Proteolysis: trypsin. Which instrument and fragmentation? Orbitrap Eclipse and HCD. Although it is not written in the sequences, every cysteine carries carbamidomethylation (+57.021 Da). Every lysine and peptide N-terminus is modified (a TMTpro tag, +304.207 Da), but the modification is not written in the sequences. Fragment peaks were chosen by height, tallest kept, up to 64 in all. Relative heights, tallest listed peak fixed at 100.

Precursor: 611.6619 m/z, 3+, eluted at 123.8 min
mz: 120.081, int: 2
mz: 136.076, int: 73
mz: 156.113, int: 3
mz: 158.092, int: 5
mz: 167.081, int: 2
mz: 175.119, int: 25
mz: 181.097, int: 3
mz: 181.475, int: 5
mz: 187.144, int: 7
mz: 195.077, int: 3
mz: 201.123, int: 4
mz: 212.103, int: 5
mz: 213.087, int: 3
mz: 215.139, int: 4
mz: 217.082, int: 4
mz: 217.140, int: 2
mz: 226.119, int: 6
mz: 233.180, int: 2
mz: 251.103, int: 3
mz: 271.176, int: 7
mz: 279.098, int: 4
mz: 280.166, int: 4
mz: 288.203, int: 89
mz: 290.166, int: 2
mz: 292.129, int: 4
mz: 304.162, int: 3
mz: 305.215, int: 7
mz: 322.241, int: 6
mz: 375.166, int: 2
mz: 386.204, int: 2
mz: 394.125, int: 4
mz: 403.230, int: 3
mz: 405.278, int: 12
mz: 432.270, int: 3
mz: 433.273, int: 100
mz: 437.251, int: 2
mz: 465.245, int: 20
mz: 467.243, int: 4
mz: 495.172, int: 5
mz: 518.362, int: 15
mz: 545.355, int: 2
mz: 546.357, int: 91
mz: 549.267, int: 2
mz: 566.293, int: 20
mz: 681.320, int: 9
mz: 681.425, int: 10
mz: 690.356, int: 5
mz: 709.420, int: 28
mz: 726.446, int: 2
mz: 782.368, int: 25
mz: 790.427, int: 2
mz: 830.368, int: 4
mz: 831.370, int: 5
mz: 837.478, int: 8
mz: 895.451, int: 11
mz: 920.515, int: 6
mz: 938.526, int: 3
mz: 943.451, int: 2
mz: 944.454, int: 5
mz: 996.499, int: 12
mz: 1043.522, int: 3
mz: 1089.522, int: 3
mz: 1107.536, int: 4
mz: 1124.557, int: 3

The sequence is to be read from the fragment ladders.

Precursor m/z 611.6619 at 3+ works out to 1831.964 Da neutral mass.

y series from the C-terminal end, starting value H2O + H+ (19.018):
y1 175.119: +156.101 = R
y2 288.203: +113.084 = L/I
y3 403.230: +115.027 = D
y4 566.293: +163.063 = Y
y5 681.320: +115.027 = D
y6 782.368: +101.048 = T
y7 895.451: +113.083 = L/I
y8 996.499: +101.048 = T
y9 1124.557: +128.058 = Q
The whole peptide (MH+) lies 708.41 above the last y ion, matching a gap that this step does not resolve

b ions in order from the N-terminus, measured from a proton (1.007):
b1 433.273: +432.266 = Q with the terminal +304.21
b2 546.357: +113.084 = L/I
b3 709.420: +163.063 = Y
b4 837.478: +128.058 = Q
b5 938.526: +101.048 = T

The matched sequence, QLYQTLTDYDIR, has a theoretical mass of 1831.964 Da. Caveat: nothing in these steps tells L from I.

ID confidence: secure, 99%
Marked peaks: [(433.27, "b1"), (546.36, "b2"), (288.20, "y2"), (136.08, "imm. Y"), (709.42, "b3"), (782.37, "y6"), (175.12, "y1"), (566.29, "y4"), (518.36, "a2"), (996.50, "y8"), (405.28, "a1"), (895.45, "y7"), (681.43, "a3"), (681.32, "y5"), (837.48, "b4"), (187.14, "int(TL-28)"), (271.18, "y2-17"), (305.22, "whole tag"), (920.52, "b5-18"), (158.09, "y1-17"), (495.17, "int(TDYD)"), (1107.54, "y9-17"), (279.10, "int(DY)"), (215.14, "int(TL)"), (292.13, "int(YQ)"), (394.13, "int(DYD)"), (217.08, "int(TD)"), (403.23, "y3"), (1124.56, "y9"), (251.10, "int(DY-28)"), (938.53, "b5"), (386.20, "y3-17"), (549.27, "y4-17")]